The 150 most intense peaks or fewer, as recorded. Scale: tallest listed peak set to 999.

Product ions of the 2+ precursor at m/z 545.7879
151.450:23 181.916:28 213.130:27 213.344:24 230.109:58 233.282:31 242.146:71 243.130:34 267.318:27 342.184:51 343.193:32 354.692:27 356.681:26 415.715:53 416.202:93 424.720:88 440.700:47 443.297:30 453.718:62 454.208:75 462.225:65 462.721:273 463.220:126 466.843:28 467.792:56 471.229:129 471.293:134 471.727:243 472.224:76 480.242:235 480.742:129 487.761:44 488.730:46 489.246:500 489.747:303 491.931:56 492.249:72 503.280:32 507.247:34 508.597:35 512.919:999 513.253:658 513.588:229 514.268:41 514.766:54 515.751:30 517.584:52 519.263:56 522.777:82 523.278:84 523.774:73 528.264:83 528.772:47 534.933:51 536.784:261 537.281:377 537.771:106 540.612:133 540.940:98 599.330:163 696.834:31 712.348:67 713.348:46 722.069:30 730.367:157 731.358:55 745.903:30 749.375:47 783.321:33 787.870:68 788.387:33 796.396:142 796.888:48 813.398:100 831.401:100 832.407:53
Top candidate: ANREKMTQI - 99%
Modifications: none | Mass error: +1.1 ppm | Intensity explained: 37% | Cleavages seen: 6 of 8 | Neutral mass: 1089.561 Da | Residues the ladder does not order: A1-R3
Peak assignments: 489.246 is int. KMTQ, 537.281 is parent-NH3^2+, 536.784 is parent-H2O^2+, 471.727 is b8-NH3^2+, 480.242 is b8^2+, 599.330 is b5, 730.367 is b6, 471.229 is b4, 480.742 is b8^2+ iso1, 831.401 is b7, 813.398 is b7-H2O, 416.202 is b7^2+, 472.224 is b8-NH3^2+ iso1, 454.208 is b4-NH3, 492.249 is y4, 712.348 is b6-H2O, 832.407 is b7 iso1, 342.184 is b3, 749.375 is y6, 713.348 is b6-H2O iso1, 243.130 is y2-NH3, 343.193 is y3-H2O, 356.681 is b6-H2O^2+

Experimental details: Species: Homo sapiens. Experimental condition: material: peripheral blood mononuclear cells; clinical group: acute myeloid leukemia; extract: HLA-bound peptides (immunoprecipitation). Undigested sample; no protease applied. Peptide fragmentation: CID.